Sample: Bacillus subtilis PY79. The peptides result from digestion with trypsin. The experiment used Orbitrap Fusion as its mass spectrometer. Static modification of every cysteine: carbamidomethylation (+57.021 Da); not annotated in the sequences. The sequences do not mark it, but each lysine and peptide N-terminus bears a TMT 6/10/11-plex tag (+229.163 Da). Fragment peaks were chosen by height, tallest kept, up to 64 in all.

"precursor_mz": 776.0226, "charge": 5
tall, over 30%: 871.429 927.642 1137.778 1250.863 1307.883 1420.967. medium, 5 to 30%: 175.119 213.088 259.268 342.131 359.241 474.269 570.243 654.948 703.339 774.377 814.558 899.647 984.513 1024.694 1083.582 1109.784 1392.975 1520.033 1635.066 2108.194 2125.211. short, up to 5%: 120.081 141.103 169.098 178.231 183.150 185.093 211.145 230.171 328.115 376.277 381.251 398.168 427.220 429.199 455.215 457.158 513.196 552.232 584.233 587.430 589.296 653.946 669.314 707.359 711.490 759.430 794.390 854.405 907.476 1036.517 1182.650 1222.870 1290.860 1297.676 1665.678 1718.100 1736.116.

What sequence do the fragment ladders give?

The precursor at m/z 776.0226 with charge 5+ has a neutral mass of 3875.077 Da.

Series: y; read from: C-terminus; start: water plus a proton (19.018):
y1 175.119: +156.101 = R
y3 359.241: +184.122 = a gap (could be A + L/I, in either order)
y4 474.269: +115.028 = D
y5 589.296: +115.027 = D
y6 703.339: +114.043 = N
y7 774.377: +71.038 = A
y8 871.429: +97.052 = P
y9 984.513: +113.084 = L/I
y10 1083.582: +99.069 = V
y11 1182.650: +99.068 = V
y12 1297.676: +115.026 = D
The gap from the last y ion to the whole peptide (MH+) is 2578.41, which corresponds to unidentified residues

b series, N-terminal residue first, counted from a proton (1.007):
b1 587.430: +586.423 = K(+229.16) with the terminal +229.16
b3 814.558: +227.128 = a gap (could be A + R, or L/I + N, or Q + V, in either order)
b4 927.642: +113.084 = L/I
b5 1024.694: +97.052 = P
b6 1137.778: +113.084 = L/I
b7 1250.863: +113.085 = L/I
b8 1307.883: +57.020 = G
b9 1420.967: +113.084 = L/I
b10 1520.033: +99.066 = V
b11 1635.066: +115.033 = D
b12 1736.116: +101.050 = T
b(n) 2125.211: +389.095 = unidentified residues

b 2125.211 plus y 1297.676 differs from the neutral mass plus two protons by 454.20 = unidentified residues

From these steps alone: K[227.128 Da]LPLLGLVDT[389.095 Da][454.20 Da]DVVLPANDD[184.122 Da]R. Any L could be I.

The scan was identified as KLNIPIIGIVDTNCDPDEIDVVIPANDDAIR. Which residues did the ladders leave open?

227.128 = LN (calculated 227.127)
389.095 = NC(+57.02)D (calculated 389.101)
454.20 = PDEI (calculated 454.206)
184.122 = AI (calculated 184.121)
The whole peptide comes to 3875.076 Da, against 3875.077 measured.

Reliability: 99%
Fragment annotation: int. PA-CO (141.103), int. PA (169.098), y1 (175.119), int. IP-CO (183.150), int. DP-CO (185.093), int. IP (211.145), int. DP (213.088), intact tag (230.171), int. DPD (328.115), int. PDE (342.131), y3 (359.241), int. PIIG (381.251), int. PAND (398.168), int. PDEI (455.215), int. DPDE (457.158), y4 (474.269), int. PANDD (513.196), int. PDEID (570.243), int. PANDDA (584.233), b1 (587.430), y5 (589.296), int. PDEIDV (669.314), y6 (703.339), y7 (774.377), b3 (814.558), y8-NH3 (854.405), y8 (871.429), a4 (899.647), b4 (927.642), y9 (984.513), b5 (1024.694), y10 (1083.582), a6 (1109.784), b6 (1137.778), y11 (1182.650), a7 (1222.870), b7 (1250.863), b8-NH3 (1290.860), y12 (1297.676), b8 (1307.883), a9 (1392.975), b9 (1420.967), b10 (1520.033), b11 (1635.066), b12-H2O (1718.100), b12 (1736.116), b15-NH3 (2108.194), b15 (2125.211)